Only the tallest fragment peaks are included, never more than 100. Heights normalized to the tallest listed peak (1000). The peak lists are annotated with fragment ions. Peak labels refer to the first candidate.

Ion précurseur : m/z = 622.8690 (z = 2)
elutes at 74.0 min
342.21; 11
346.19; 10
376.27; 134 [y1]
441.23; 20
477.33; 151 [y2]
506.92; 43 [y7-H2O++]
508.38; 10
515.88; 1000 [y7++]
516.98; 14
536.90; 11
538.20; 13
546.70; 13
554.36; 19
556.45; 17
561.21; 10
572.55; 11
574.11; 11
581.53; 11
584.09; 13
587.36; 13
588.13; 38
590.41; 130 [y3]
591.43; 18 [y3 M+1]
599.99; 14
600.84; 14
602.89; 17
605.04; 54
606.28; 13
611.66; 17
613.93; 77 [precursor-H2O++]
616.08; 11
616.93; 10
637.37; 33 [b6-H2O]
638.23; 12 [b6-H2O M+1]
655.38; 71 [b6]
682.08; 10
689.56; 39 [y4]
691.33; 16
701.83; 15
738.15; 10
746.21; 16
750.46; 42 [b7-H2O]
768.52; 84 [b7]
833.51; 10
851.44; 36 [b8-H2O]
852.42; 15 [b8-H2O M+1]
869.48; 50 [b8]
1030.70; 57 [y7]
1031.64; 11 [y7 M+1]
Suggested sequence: TLPDEVLTK(+229.16)
Probability correct: 99%
Also possible: none found
Backbone bonds with an ion: 5 of 8

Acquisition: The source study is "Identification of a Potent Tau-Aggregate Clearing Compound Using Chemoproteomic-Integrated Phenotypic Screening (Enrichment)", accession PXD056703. Organism of origin: Homo sapiens. Sample conditions: strain: SH-SY5Y; material: cell lysate; extract: streptavidin enrichment of probe-labelled proteins. Enzymatic digestion was performed using trypsin. MS2 spectra: CID, acquired on Orbitrap Fusion Lumos. Fragment masses are of low resolution, good to about 0.5 m/z.